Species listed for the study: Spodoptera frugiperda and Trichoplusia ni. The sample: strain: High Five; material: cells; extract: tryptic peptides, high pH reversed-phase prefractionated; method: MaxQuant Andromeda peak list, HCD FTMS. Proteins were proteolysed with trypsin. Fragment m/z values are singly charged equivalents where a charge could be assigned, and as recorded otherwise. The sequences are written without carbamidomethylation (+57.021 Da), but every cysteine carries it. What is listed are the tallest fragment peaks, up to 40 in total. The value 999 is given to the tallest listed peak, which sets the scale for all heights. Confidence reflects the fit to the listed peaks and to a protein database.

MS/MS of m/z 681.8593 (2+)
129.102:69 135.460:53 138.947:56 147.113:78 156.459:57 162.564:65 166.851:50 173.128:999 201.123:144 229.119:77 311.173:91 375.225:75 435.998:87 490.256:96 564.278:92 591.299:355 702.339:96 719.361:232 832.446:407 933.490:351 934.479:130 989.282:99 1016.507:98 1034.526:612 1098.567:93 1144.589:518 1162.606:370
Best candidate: SIQTTLQTDEVK 99%
PTMs: none
Formula: C57H99N15O23
Monoisotopic mass: 1361.7038 Da
Error: +0.2 ppm
Intensity explained: 86%
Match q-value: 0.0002
Order not shown by the fragments: S1-I2, E10-V11
Identified fragments:
129.102 69 y1-H2O
135.460 53 none
138.947 56 none
147.113 78 y1
156.459 57 none
162.564 65 none
166.851 50 none
173.128 999 a2
201.123 144 b2
229.119 77 EV internal
311.173 91 b3-H2O
375.225 75 y3
435.998 87 none
490.256 96 y4
564.278 92 none
591.299 355 y5
702.339 96 y6-NH3
719.361 232 y6
832.446 407 y7
933.490 351 y8
934.479 130 none
989.282 99 none
1016.507 98 y9-H2O
1034.526 612 y9
1098.567 93 none
1144.589 518 y10-H2O
1162.606 370 y10